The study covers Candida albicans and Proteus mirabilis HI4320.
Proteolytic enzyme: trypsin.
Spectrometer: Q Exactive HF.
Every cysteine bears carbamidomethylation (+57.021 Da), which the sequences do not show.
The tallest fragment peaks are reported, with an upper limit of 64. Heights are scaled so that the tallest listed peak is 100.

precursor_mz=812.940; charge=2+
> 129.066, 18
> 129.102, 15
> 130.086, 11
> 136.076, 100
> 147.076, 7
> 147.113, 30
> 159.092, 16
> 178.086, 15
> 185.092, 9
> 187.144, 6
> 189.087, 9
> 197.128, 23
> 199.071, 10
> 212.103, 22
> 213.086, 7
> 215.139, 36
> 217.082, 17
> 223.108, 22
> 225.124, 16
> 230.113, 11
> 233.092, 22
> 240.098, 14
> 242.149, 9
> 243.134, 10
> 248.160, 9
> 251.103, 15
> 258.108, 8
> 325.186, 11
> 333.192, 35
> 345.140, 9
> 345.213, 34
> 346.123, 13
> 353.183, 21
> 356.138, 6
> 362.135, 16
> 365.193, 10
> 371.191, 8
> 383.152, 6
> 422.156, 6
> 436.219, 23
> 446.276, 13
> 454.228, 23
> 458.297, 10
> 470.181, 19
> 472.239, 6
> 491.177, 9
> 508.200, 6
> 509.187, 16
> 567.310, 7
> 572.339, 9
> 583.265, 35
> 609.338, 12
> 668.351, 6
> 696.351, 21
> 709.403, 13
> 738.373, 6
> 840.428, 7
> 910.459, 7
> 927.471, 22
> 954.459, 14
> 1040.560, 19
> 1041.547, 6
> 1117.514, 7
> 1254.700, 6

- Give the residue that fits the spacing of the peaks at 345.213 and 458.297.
  The observed gap, 113.084, agrees with the residue mass of leucine or isoleucine (L/I), 113.084.

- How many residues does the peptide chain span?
  14 amino acid residues.

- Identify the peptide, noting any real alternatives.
  ELQTLISMHNLPTK
Confidence in the match: 0.99

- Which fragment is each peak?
  129.102 = y1-H2O | 130.086 = y1-NH3 | 147.113 = y1 | 215.139 = a2 | 225.124 = b2-H2O | 243.134 = b2 | 248.160 = y2 | 325.186 = internal NLP | 345.213 = y3 | 353.183 = b3-H2O | 356.138 = internal SMH | 365.193 = internal HNL | 371.191 = b3 | 383.152 = internal MHN | 454.228 = b4-H2O | 458.297 = y4 | 470.181 = internal SMHN | 472.239 = b4 | 567.310 = b5-H2O | 572.339 = y5 | 709.403 = y6 | 840.428 = y7 | 927.471 = y8 | 1040.560 = y9 | 1254.700 = y11
Another precursor seems to contribute: YSEQYSEEYLWK/2 at m/z 812.86, with 251.103 = b2 | 333.192 = y2 | 446.276 = y3 | 508.200 = b4 | 609.338 = y4 | 954.459 = y7 | 1117.514 = y8